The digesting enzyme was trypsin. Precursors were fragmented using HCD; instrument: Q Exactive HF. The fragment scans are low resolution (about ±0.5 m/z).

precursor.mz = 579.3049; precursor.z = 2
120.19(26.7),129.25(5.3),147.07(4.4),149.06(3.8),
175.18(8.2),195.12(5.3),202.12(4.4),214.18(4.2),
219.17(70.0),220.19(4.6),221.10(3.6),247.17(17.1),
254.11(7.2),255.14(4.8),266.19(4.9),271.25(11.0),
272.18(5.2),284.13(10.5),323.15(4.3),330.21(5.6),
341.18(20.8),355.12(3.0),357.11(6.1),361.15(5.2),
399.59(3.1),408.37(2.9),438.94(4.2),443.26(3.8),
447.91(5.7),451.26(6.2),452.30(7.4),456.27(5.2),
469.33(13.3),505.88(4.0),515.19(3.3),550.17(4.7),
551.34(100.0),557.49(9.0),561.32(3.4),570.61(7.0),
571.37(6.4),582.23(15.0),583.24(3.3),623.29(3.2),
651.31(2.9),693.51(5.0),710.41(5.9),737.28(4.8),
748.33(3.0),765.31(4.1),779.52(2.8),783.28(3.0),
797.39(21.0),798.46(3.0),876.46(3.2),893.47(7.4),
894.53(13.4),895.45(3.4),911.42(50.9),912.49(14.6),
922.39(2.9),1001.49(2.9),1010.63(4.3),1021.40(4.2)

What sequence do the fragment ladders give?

Since the precursor at m/z 579.3049 has charge 2+, its neutral mass is 1156.595 Da.

y series, C-terminal residue first, counted from water plus a proton (19.018):
y1 147.07: +128.05 = K/Q
y2 284.13: +137.06 = H
y3 341.18: +57.05 = G
y4 469.33: +128.15 = K/Q
y5 582.23: +112.90 = L/I
y6 710.41: +128.18 = K/Q
y7 797.39: +86.98 = S
y8 911.42: +114.03 = N
y9 1010.63: +99.21 = V
Taking the last y ion from MH+ leaves 146.97 = F

Here is the b series, read from the N-terminus and starting from a proton (1.007):
b2 247.17: +246.16 = possibly D + M, or F + V, or M(+15.99) + V (order not shown)
b3 361.15: +113.98 = N

FVNSQIQGHK, calculated mass 1156.599 Da, is the peptide that was matched. Telling L from I or K from Q takes more than these masses.

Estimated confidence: 0.99
Peak assignments: y1 at 147.07, a2 at 219.17, b2 at 247.17, y2-H2O at 266.19, y2 at 284.13, y3-H2O at 323.15, y3 at 341.18, b3 at 361.15, y4-H2O at 451.26, y8(2+) at 456.27, y4 at 469.33, y5 at 582.23, y5 isotope at 583.24, y6 at 710.41, y7 at 797.39, y7 isotope at 798.46, y8-H2O at 893.47, y8 at 911.42, y8 isotope at 912.49, y9 at 1010.63